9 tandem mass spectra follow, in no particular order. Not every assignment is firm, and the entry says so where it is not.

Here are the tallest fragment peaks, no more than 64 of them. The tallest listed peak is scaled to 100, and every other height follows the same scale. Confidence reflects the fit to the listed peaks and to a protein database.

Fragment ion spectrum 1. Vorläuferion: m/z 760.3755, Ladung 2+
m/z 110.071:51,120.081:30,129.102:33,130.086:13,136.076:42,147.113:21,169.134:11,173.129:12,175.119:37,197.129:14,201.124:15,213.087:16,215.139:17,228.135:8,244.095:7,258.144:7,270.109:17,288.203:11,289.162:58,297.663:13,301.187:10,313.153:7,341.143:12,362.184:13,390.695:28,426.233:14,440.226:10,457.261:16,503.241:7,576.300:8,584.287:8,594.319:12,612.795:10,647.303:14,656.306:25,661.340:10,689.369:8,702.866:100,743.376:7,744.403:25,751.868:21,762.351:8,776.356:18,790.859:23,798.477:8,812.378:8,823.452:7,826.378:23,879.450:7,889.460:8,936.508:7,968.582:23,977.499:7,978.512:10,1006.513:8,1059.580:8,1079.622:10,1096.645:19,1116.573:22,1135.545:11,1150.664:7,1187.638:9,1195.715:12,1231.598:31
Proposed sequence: N(+0.98)LREFDLQVDNR (90%)
Fragment annotation:
m/z 110.071:51 = n/a,120.081:30 = imm F,129.102:33 = n/a,130.086:13 = n/a,136.076:42 = n/a,147.113:21 = n/a,169.134:11 = n/a,173.129:12 = n/a,175.119:37 = y1,197.129:14 = n/a,201.124:15 = a2,213.087:16 = n/a,215.139:17 = n/a,228.135:8 = n/a,244.095:7 = n/a,258.144:7 = n/a,270.109:17 = n/a,288.203:11 = n/a,289.162:58 = y2,297.663:13 = n/a,301.187:10 = n/a,313.153:7 = n/a,341.143:12 = n/a,362.184:13 = n/a,390.695:28 = n/a,426.233:14 = n/a,440.226:10 = n/a,457.261:16 = n/a,503.241:7 = n/a,576.300:8 = n/a,584.287:8 = n/a,594.319:12 = n/a,612.795:10 = n/a,647.303:14 = n/a,656.306:25 = n/a,661.340:10 = b5,689.369:8 = n/a,702.866:100 = y11^2,743.376:7 = n/a,744.403:25 = y6,751.868:21 = p-17^2,762.351:8 = n/a,776.356:18 = b6,790.859:23 = n/a,798.477:8 = n/a,812.378:8 = n/a,823.452:7 = n/a,826.378:23 = n/a,879.450:7 = n/a,889.460:8 = n/a,936.508:7 = n/a,968.582:23 = n/a,977.499:7 = n/a,978.512:10 = n/a,1006.513:8 = n/a,1059.580:8 = n/a,1079.622:10 = n/a,1096.645:19 = n/a,1116.573:22 = b9,1135.545:11 = y9,1150.664:7 = n/a,1187.638:9 = n/a,1195.715:12 = n/a,1231.598:31 = b10

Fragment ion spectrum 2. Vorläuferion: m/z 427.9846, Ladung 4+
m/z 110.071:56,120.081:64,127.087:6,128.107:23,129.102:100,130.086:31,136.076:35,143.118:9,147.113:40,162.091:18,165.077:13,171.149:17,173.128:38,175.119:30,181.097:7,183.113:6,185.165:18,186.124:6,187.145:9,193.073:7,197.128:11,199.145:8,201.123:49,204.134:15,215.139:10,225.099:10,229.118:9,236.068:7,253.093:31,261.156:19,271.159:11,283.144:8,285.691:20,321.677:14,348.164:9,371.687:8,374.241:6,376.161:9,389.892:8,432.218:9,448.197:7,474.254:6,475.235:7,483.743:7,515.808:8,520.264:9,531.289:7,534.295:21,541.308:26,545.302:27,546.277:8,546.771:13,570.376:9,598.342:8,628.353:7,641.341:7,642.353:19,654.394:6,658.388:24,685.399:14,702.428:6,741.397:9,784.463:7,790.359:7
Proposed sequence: VEGDLKGPEVDIK(+27.99)GPK (20%) or VEGDLKGPEVDLK(+27.99)GPK (20%)
Fragment annotation (top candidate):
m/z 110.071:56 = n/a,120.081:64 = n/a,127.087:6 = n/a,128.107:23 = n/a,129.102:100 = y1-18,130.086:31 = y1-17,136.076:35 = n/a,143.118:9 = n/a,147.113:40 = y1,162.091:18 = n/a,165.077:13 = n/a,171.149:17 = n/a,173.128:38 = n/a,175.119:30 = n/a,181.097:7 = n/a,183.113:6 = n/a,185.165:18 = n/a,186.124:6 = n/a,187.145:9 = n/a,193.073:7 = n/a,197.128:11 = n/a,199.145:8 = n/a,201.123:49 = a2,204.134:15 = n/a,215.139:10 = n/a,225.099:10 = n/a,229.118:9 = b2,236.068:7 = n/a,253.093:31 = n/a,261.156:19 = n/a,271.159:11 = n/a,283.144:8 = n/a,285.691:20 = y5^2,321.677:14 = b6^2,348.164:9 = n/a,371.687:8 = n/a,374.241:6 = n/a,376.161:9 = n/a,389.892:8 = n/a,432.218:9 = n/a,448.197:7 = n/a,474.254:6 = n/a,475.235:7 = n/a,483.743:7 = n/a,515.808:8 = n/a,520.264:9 = n/a,531.289:7 = n/a,534.295:21 = y10^2,541.308:26 = n/a,545.302:27 = n/a,546.277:8 = n/a,546.771:13 = n/a,570.376:9 = y5,598.342:8 = y11^2,628.353:7 = n/a,641.341:7 = n/a,642.353:19 = b6,654.394:6 = n/a,658.388:24 = n/a,685.399:14 = y6,702.428:6 = n/a,741.397:9 = n/a,784.463:7 = y7,790.359:7 = n/a

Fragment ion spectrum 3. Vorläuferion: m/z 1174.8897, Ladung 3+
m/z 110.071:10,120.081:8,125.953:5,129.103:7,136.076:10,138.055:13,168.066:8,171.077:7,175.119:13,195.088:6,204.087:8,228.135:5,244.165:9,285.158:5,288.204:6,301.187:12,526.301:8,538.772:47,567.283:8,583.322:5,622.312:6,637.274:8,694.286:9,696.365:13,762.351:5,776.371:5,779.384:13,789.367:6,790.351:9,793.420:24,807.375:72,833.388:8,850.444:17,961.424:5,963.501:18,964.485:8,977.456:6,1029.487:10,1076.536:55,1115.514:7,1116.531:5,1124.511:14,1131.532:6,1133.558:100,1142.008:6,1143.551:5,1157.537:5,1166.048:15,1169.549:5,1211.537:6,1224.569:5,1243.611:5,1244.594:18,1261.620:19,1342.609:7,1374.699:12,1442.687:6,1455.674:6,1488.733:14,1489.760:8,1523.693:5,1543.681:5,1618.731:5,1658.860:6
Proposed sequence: GHQGEQGLP(+15.99)GFSTSGSSSFGLNLQGP(+15.99)P(+15.99)GPP(+15.99)GPQGPK (70%)
Fragment annotation:
m/z 110.071:10 = imm H,120.081:8 = imm F,125.953:5 = n/a,129.103:7 = y1-18,136.076:10 = n/a,138.055:13 = n/a,168.066:8 = n/a,171.077:7 = int. P(+15.99)G,175.119:13 = n/a,195.088:6 = b2,204.087:8 = n/a,228.135:5 = int. LN,244.165:9 = y2,285.158:5 = int. GLN,288.204:6 = n/a,301.187:12 = y3,526.301:8 = y5,538.772:47 = y11^2,567.283:8 = y12^2,583.322:5 = y6,622.312:6 = n/a,637.274:8 = b6,694.286:9 = b7,696.365:13 = y7,762.351:5 = n/a,776.371:5 = n/a,779.384:13 = a8,789.367:6 = b8-18,790.351:9 = b8-17,793.420:24 = y8,807.375:72 = b8,833.388:8 = n/a,850.444:17 = y9,961.424:5 = b20^2,963.501:18 = y10,964.485:8 = n/a,977.456:6 = b10,1029.487:10 = n/a,1076.536:55 = y11,1115.514:7 = n/a,1116.531:5 = y12-17,1124.511:14 = b11,1131.532:6 = b23^2,1133.558:100 = y12,1142.008:6 = n/a,1143.551:5 = n/a,1157.537:5 = n/a,1166.048:15 = n/a,1169.549:5 = n/a,1211.537:6 = b12,1224.569:5 = n/a,1243.611:5 = n/a,1244.594:18 = y13-17,1261.620:19 = y13,1342.609:7 = n/a,1374.699:12 = y14,1442.687:6 = n/a,1455.674:6 = n/a,1488.733:14 = y15,1489.760:8 = n/a,1523.693:5 = n/a,1543.681:5 = b16,1618.731:5 = n/a,1658.860:6 = y17

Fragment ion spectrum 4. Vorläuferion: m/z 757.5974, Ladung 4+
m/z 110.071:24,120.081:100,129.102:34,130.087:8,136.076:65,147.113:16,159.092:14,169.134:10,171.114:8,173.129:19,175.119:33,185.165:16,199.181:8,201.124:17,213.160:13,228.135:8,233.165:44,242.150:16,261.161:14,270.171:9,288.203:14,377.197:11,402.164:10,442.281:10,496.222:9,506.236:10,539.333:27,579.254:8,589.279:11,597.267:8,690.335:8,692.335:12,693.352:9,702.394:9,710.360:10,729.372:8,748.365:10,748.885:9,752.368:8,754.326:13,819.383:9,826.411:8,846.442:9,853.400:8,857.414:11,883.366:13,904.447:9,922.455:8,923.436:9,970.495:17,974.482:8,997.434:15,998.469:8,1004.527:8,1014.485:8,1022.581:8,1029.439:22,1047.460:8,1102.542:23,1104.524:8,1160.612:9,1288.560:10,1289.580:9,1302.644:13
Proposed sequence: FLSN(+0.98)GHVTIPGQQDKDMFQETM(+15.99)EAMR (80%)
Fragment annotation:
m/z 110.071:24 = imm H,120.081:100 = imm F,129.102:34 = n/a,130.087:8 = n/a,136.076:65 = n/a,147.113:16 = n/a,159.092:14 = n/a,169.134:10 = n/a,171.114:8 = n/a,173.129:19 = n/a,175.119:33 = y1,185.165:16 = n/a,199.181:8 = n/a,201.124:17 = n/a,213.160:13 = n/a,228.135:8 = n/a,233.165:44 = a2,242.150:16 = n/a,261.161:14 = b2,270.171:9 = n/a,288.203:14 = n/a,377.197:11 = y3,402.164:10 = n/a,442.281:10 = n/a,496.222:9 = n/a,506.236:10 = y4,539.333:27 = n/a,579.254:8 = n/a,589.279:11 = y5-64,597.267:8 = n/a,690.335:8 = n/a,692.335:12 = n/a,693.352:9 = n/a,702.394:9 = n/a,710.360:10 = n/a,729.372:8 = n/a,748.365:10 = b14^2,748.885:9 = n/a,752.368:8 = n/a,754.326:13 = y6,819.383:9 = n/a,826.411:8 = n/a,846.442:9 = n/a,853.400:8 = n/a,857.414:11 = b8,883.366:13 = y7,904.447:9 = n/a,922.455:8 = n/a,923.436:9 = n/a,970.495:17 = b9,974.482:8 = n/a,997.434:15 = n/a,998.469:8 = n/a,1004.527:8 = n/a,1014.485:8 = n/a,1022.581:8 = n/a,1029.439:22 = y17^2,1047.460:8 = n/a,1102.542:23 = n/a,1104.524:8 = n/a,1160.612:9 = n/a,1288.560:10 = n/a,1289.580:9 = n/a,1302.644:13 = n/a

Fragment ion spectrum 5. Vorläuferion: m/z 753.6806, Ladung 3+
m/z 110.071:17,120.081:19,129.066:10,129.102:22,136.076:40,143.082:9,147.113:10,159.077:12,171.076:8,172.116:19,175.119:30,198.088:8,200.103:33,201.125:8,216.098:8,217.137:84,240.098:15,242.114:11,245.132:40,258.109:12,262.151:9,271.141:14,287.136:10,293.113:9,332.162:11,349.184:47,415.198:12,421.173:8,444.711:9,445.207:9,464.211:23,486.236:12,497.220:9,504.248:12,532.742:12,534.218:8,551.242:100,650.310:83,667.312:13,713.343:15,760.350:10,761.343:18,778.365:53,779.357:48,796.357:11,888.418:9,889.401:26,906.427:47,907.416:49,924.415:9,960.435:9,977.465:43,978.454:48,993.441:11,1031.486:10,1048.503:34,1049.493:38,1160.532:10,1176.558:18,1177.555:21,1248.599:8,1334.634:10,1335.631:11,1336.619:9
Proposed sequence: MLSTAYEQSAQAAQQVSDSSR selected as M+1 (80%) or MLSTAYEQSAQ(+0.98)AAQQVSDSSR (5%)
Fragment annotation (top candidate):
m/z 110.071:17 = n/a,120.081:19 = n/a,129.066:10 = n/a,129.102:22 = n/a,136.076:40 = imm Y,143.082:9 = int. AA,147.113:10 = n/a,159.077:12 = int. SA,171.076:8 = n/a,172.116:19 = n/a,175.119:30 = y1,198.088:8 = int. QS-18,200.103:33 = int. AQ,201.125:8 = int. LS,216.098:8 = int. QS,217.137:84 = a2,240.098:15 = int. EQ-18,242.114:11 = n/a,245.132:40 = b2,258.109:12 = int. EQ,262.151:9 = y2,271.141:14 = int. AQA,287.136:10 = int. QSA,293.113:9 = int. YE,332.162:11 = b3,349.184:47 = y3,415.198:12 = b4-18,421.173:8 = int. YEQ,444.711:9 = y8-18^2,445.207:9 = y8-17^2,464.211:23 = y4,486.236:12 = b5-18,497.220:9 = n/a,504.248:12 = b5,532.742:12 = n/a,534.218:8 = y5-17,551.242:100 = y5,650.310:83 = y6,667.312:13 = b6,713.343:15 = n/a,760.350:10 = n/a,761.343:18 = y7-17,778.365:53 = y7,779.357:48 = n/a,796.357:11 = b7,888.418:9 = y8-18,889.401:26 = y8-17,906.427:47 = y8,907.416:49 = n/a,924.415:9 = b8,960.435:9 = y9-17,977.465:43 = y9,978.454:48 = n/a,993.441:11 = b9-18,1031.486:10 = n/a,1048.503:34 = y10,1049.493:38 = n/a,1160.532:10 = n/a,1176.558:18 = y11,1177.555:21 = y11 M+1,1248.599:8 = n/a,1334.634:10 = y13,1335.631:11 = y13 M+1,1336.619:9 = n/a

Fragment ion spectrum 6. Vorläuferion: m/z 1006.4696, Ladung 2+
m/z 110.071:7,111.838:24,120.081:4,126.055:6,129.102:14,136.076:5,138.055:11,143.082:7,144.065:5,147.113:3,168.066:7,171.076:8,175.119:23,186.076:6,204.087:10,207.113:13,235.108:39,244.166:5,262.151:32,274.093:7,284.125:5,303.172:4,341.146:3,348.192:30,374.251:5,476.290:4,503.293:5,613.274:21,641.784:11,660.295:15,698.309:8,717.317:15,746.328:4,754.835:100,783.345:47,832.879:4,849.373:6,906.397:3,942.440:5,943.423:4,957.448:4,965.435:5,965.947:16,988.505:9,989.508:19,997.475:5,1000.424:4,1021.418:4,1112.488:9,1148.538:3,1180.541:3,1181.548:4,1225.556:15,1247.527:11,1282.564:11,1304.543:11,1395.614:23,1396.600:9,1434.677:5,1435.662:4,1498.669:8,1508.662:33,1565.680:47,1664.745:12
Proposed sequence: SFIVGP(+15.99)P(+15.99)GP(+15.99)P(+15.99)GPQGP(+15.99)P(+15.99)GDSR (75%)
Fragment annotation:
m/z 110.071:7 = n/a,111.838:24 = n/a,120.081:4 = imm F,126.055:6 = n/a,129.102:14 = n/a,136.076:5 = n/a,138.055:11 = n/a,143.082:7 = int. GP(+15.99)-28,144.065:5 = n/a,147.113:3 = n/a,168.066:7 = n/a,171.076:8 = int. GP(+15.99),175.119:23 = y1,186.076:6 = n/a,204.087:10 = n/a,207.113:13 = a2,235.108:39 = b2,244.166:5 = n/a,262.151:32 = y2,274.093:7 = n/a,284.125:5 = int. GP(+15.99)P(+15.99),303.172:4 = n/a,341.146:3 = int. GP(+15.99)P(+15.99)G,348.192:30 = b3,374.251:5 = n/a,476.290:4 = n/a,503.293:5 = n/a,613.274:21 = y12^2,641.784:11 = y13^2,660.295:15 = y6,698.309:8 = y14^2,717.317:15 = y7,746.328:4 = n/a,754.835:100 = y15^2,783.345:47 = y16^2,832.879:4 = y17^2,849.373:6 = n/a,906.397:3 = n/a,942.440:5 = n/a,943.423:4 = n/a,957.448:4 = n/a,965.435:5 = n/a,965.947:16 = n/a,988.505:9 = n/a,989.508:19 = n/a,997.475:5 = n/a,1000.424:4 = n/a,1021.418:4 = n/a,1112.488:9 = y11,1148.538:3 = n/a,1180.541:3 = n/a,1181.548:4 = n/a,1225.556:15 = n/a,1247.527:11 = n/a,1282.564:11 = y13,1304.543:11 = n/a,1395.614:23 = y14,1396.600:9 = n/a,1434.677:5 = n/a,1435.662:4 = n/a,1498.669:8 = n/a,1508.662:33 = y15,1565.680:47 = y16,1664.745:12 = y17

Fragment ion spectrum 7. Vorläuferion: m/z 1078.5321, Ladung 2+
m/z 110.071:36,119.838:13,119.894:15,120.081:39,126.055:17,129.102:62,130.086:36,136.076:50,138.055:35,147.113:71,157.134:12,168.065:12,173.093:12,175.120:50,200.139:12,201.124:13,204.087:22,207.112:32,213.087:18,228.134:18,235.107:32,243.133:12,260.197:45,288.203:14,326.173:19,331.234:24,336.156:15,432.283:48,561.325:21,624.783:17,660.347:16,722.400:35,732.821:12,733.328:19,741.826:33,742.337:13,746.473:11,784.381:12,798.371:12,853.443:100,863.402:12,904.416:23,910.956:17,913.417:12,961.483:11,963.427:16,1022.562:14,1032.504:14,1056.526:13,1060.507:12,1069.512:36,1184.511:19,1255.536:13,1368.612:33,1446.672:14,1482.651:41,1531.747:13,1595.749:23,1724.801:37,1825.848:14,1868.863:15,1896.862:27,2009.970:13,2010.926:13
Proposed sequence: AYTN(+0.98)FDAERDALNIETAIK (90%)
Fragment annotation:
m/z 110.071:36 = n/a,119.838:13 = n/a,119.894:15 = n/a,120.081:39 = imm F,126.055:17 = n/a,129.102:62 = y1-18,130.086:36 = y1-17,136.076:50 = imm Y,138.055:35 = n/a,147.113:71 = y1,157.134:12 = n/a,168.065:12 = n/a,173.093:12 = int. TA,175.120:50 = n/a,200.139:12 = int. LN-28,201.124:13 = n/a,204.087:22 = n/a,207.112:32 = a2,213.087:18 = n/a,228.134:18 = int. LN,235.107:32 = b2,243.133:12 = int. IE,260.197:45 = y2,288.203:14 = n/a,326.173:19 = n/a,331.234:24 = y3,336.156:15 = b3,432.283:48 = y4,561.325:21 = y5,624.783:17 = n/a,660.347:16 = n/a,722.400:35 = y13^2,732.821:12 = b13-18^2,733.328:19 = b13-18^2 M+1,741.826:33 = b13^2,742.337:13 = n/a,746.473:11 = n/a,784.381:12 = n/a,798.371:12 = b14^2,853.443:100 = y15^2,863.402:12 = n/a,904.416:23 = b16-18^2,910.956:17 = y16^2,913.417:12 = b16^2,961.483:11 = y17^2,963.427:16 = n/a,1022.562:14 = n/a,1032.504:14 = n/a,1056.526:13 = n/a,1060.507:12 = n/a,1069.512:36 = n/a,1184.511:19 = n/a,1255.536:13 = b11,1368.612:33 = b12,1446.672:14 = n/a,1482.651:41 = b13,1531.747:13 = n/a,1595.749:23 = b14,1724.801:37 = n/a,1825.848:14 = n/a,1868.863:15 = a17,1896.862:27 = b17,2009.970:13 = b18,2010.926:13 = n/a

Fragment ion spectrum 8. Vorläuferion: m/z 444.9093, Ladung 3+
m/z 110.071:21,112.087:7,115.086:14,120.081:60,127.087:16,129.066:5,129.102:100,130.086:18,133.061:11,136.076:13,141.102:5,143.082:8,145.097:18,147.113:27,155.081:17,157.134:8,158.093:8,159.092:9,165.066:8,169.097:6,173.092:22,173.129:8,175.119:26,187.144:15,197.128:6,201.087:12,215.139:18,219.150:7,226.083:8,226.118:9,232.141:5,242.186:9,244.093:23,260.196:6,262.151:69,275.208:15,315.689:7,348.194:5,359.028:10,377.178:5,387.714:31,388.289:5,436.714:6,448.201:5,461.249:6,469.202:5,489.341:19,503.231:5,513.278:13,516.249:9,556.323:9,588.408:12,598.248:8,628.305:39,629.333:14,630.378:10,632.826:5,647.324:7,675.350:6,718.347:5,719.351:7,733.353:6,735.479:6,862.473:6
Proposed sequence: T(-18.01)AAENEFVTLKK (30%) or TAAE(-18.01)NEFVTLKK (30%) or TAAENE(-18.01)FVTLKK (25%)
Fragment annotation (top candidate):
m/z 110.071:21 = n/a,112.087:7 = n/a,115.086:14 = n/a,120.081:60 = imm F,127.087:16 = a2,129.066:5 = n/a,129.102:100 = y1-18,130.086:18 = y1-17,133.061:11 = n/a,136.076:13 = n/a,141.102:5 = n/a,143.082:8 = n/a,145.097:18 = n/a,147.113:27 = y1,155.081:17 = b2,157.134:8 = n/a,158.093:8 = n/a,159.092:9 = n/a,165.066:8 = n/a,169.097:6 = n/a,173.092:22 = n/a,173.129:8 = n/a,175.119:26 = n/a,187.144:15 = n/a,197.128:6 = n/a,201.087:12 = n/a,215.139:18 = n/a,219.150:7 = n/a,226.083:8 = n/a,226.118:9 = b3,232.141:5 = n/a,242.186:9 = n/a,244.093:23 = n/a,260.196:6 = n/a,262.151:69 = n/a,275.208:15 = y2,315.689:7 = n/a,348.194:5 = int. FVT,359.028:10 = n/a,377.178:5 = n/a,387.714:31 = n/a,388.289:5 = y3,436.714:6 = n/a,448.201:5 = n/a,461.249:6 = n/a,469.202:5 = b5,489.341:19 = y4,503.231:5 = n/a,513.278:13 = n/a,516.249:9 = n/a,556.323:9 = n/a,588.408:12 = y5,598.248:8 = b6,628.305:39 = n/a,629.333:14 = n/a,630.378:10 = n/a,632.826:5 = n/a,647.324:7 = n/a,675.350:6 = n/a,718.347:5 = n/a,719.351:7 = n/a,733.353:6 = n/a,735.479:6 = y6,862.473:6 = n/a

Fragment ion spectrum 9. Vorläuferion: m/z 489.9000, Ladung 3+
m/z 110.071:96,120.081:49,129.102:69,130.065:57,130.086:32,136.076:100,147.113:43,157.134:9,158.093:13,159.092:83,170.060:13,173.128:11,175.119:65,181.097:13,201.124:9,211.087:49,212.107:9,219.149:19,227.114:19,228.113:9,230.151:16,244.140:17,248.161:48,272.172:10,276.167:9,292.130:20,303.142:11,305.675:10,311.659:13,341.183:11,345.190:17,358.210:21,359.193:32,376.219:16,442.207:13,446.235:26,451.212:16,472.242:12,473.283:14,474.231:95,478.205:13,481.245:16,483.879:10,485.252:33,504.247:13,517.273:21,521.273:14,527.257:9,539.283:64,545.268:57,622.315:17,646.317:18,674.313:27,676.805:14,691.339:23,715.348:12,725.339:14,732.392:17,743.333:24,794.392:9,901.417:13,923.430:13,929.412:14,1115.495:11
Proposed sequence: SRTEAES(-18.01)WYQTK (90%)
Fragment annotation:
m/z 110.071:96 = n/a,120.081:49 = n/a,129.102:69 = y1-18,130.065:57 = n/a,130.086:32 = y1-17,136.076:100 = imm Y,147.113:43 = y1,157.134:9 = n/a,158.093:13 = n/a,159.092:83 = imm W,170.060:13 = n/a,173.128:11 = n/a,175.119:65 = n/a,181.097:13 = n/a,201.124:9 = n/a,211.087:49 = n/a,212.107:9 = n/a,219.149:19 = n/a,227.114:19 = b2-17,228.113:9 = n/a,230.151:16 = y2-18,244.140:17 = b2,248.161:48 = y2,272.172:10 = n/a,276.167:9 = n/a,292.130:20 = int. YQ,303.142:11 = n/a,305.675:10 = n/a,311.659:13 = n/a,341.183:11 = n/a,345.190:17 = b3,358.210:21 = y3-18,359.193:32 = y3-17,376.219:16 = y3,442.207:13 = n/a,446.235:26 = a4,451.212:16 = n/a,472.242:12 = n/a,473.283:14 = n/a,474.231:95 = b4,478.205:13 = int. WYQ,481.245:16 = n/a,483.879:10 = n/a,485.252:33 = n/a,504.247:13 = n/a,517.273:21 = a5,521.273:14 = y4-18,527.257:9 = b5-18,539.283:64 = y4,545.268:57 = b5,622.315:17 = n/a,646.317:18 = a6,674.313:27 = b6,676.805:14 = n/a,691.339:23 = n/a,715.348:12 = n/a,725.339:14 = n/a,732.392:17 = n/a,743.333:24 = b7,794.392:9 = y6,901.417:13 = a8,923.430:13 = y7,929.412:14 = b8,1115.495:11 = n/a

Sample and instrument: Sampled organism(s): Homo sapiens. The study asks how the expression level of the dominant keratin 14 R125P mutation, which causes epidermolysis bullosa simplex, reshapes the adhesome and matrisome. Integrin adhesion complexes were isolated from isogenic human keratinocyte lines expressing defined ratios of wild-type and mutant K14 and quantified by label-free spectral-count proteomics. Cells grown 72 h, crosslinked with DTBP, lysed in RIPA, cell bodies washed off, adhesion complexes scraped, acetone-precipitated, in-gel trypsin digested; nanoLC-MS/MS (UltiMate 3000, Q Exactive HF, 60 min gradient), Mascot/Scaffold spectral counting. Experimental condition: material: integrin adhesion complexes from keratinocytes; time: 72 h culture; extract: DTBP-crosslinked integrin adhesion complex isolation, in-gel trypsin digestion. Digest: trypsin. MS/MS acquired on Q Exactive HF.